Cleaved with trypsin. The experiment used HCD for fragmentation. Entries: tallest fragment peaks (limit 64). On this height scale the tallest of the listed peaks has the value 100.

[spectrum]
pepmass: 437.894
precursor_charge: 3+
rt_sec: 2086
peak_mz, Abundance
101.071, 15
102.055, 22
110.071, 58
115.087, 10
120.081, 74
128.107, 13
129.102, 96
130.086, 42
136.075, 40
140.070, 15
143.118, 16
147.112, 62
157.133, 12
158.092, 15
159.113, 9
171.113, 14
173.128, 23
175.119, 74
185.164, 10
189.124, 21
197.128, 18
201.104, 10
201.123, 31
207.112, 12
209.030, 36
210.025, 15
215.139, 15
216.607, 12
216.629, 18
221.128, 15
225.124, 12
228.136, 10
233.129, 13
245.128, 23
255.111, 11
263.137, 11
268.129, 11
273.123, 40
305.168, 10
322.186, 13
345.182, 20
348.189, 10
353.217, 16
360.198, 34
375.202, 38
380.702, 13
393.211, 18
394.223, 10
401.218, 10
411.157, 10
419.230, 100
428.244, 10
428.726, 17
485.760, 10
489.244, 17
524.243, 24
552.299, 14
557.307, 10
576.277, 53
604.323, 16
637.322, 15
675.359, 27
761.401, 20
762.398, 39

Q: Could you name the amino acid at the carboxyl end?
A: Arginine, i.e. R.

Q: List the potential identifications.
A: LDSHALVSEGQR
Confidence: 99%
Competing matches: none found

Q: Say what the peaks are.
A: 101.071 imm(Q) | 102.055 imm(E) | 110.071 imm(H) | 158.092 y1-NH3 | 175.119 y1 | 201.123 a2 | 245.128 y4(2+) | 322.186 HAL internal | 360.198 y3 | 489.244 y4 | 524.243 b5 | 576.277 y5 | 637.322 b6

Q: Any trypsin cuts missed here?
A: Zero missed sites.

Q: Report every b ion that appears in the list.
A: b5 and b6.

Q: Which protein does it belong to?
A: EGF domain-specific O-linked N-acetylglucosamine transferase (Eogt, Q8BYW9), residues 189 to 200.

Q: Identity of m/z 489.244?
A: The peak at m/z 489.244 belongs to y4, i.e. the last 4 residues (EGQR), charge 1+.